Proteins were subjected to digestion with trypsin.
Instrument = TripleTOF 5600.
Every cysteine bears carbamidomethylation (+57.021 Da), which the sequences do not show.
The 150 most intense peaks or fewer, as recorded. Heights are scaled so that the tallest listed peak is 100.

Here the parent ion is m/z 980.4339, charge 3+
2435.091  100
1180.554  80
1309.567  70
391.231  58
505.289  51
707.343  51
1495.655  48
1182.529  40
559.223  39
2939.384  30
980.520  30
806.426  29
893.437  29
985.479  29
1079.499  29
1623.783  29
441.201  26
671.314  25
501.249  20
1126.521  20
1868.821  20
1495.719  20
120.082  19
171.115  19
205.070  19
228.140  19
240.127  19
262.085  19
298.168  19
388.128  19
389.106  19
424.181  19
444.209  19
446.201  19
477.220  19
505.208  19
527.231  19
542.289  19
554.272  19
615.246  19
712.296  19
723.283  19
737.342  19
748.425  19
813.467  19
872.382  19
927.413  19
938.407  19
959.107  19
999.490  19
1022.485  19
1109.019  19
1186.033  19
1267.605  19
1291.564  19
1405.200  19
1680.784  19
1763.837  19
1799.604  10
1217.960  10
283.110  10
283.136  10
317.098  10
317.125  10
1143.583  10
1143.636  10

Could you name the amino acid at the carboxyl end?
Lysine (K).

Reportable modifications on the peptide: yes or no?
Yes, specifically oxidation on M1 and oxidation on M7.

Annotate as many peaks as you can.
2435.09: y22, 1180.55: y11, 1309.57: y12, 391.23: y3, 707.34: y6, 1495.66: y13, 1182.53: y21^2, 559.22: b6-NH3, 893.44: y8, 1079.50: y10, 1623.78: y14, 501.25: internal GKWE, 120.08: Imm-F, 171.12: internal VA, 262.09: internal M[Oxidation]N, 388.13: b4-H2O, 389.11: b4-NH3, 505.21: b5, 723.28: b7, 959.11: precursor-CH4SO^3, 1022.49: y9, 1109.02: y20^2, 1267.61: y23^2, 1291.56: y12-H2O, 1680.78: y15, 1763.84: y16-H2O

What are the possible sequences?
M[Oxidation]GSNVAM[Oxidation]NSFSTGKWETGESVSDNPFK
Probability correct: 99%
Other possibilities: n/a

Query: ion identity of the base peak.
The peak at m/z 2435.091 is y22: the last 22 residues (AMNSFSTGKWETGESVSDNPFK), charge 1+.

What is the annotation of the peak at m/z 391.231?
m/z: 391.231 | Ion: y3 | Description: the last 3 residues (PFK), charge 1+

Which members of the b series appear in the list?
b5 and b7.

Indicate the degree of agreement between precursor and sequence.
Since the calculated m/z is 980.4323, the error works out to +1.7 ppm.